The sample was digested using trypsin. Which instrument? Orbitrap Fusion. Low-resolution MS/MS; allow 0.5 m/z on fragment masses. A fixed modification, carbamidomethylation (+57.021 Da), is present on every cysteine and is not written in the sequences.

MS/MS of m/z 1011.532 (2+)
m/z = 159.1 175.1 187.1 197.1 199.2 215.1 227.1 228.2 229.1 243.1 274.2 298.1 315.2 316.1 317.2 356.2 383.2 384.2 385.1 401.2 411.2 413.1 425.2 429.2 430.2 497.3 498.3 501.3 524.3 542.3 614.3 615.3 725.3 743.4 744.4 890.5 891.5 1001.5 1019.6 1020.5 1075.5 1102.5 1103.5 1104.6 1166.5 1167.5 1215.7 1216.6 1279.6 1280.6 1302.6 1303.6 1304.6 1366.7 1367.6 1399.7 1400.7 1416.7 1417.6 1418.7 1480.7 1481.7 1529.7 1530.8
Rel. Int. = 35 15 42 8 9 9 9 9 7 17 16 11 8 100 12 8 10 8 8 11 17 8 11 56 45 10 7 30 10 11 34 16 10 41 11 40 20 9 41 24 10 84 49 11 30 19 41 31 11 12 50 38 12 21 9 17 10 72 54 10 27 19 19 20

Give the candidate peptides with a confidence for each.
SVELLNSIM[Oxidation]EFELAGVVR, probability 0.99

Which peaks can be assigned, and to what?
175.1	y1
274.2	y2
501.3	y5
614.3	y6
890.5	y8
1019.6	y9
1166.5	y10
1366.7	y12
1480.7	y13
187.1	b2
316.1	b3
429.2	b4
542.3	b5
356.2	y3-NH3
413.1	y4-NH3
1001.5	y9-H2O
298.1	b3-H2O
411.2	b4-H2O
524.3	b5-H2O
725.3	b7-H2O
159.1	a2
401.2	a4
743.4	y7 or b7
1279.6	b11 or y11
615.3	y6 isotope
891.5	y8 isotope
1020.5	y9 isotope
1167.5	y10 isotope
1367.6	y12 isotope
1481.7	y13 isotope

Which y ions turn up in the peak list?
y1, y2, y5, y6, y8, y9, y10, y12 and y13.

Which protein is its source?
Ferritin and Dps (Tery_2787, Q110V6), residues 12 to 29.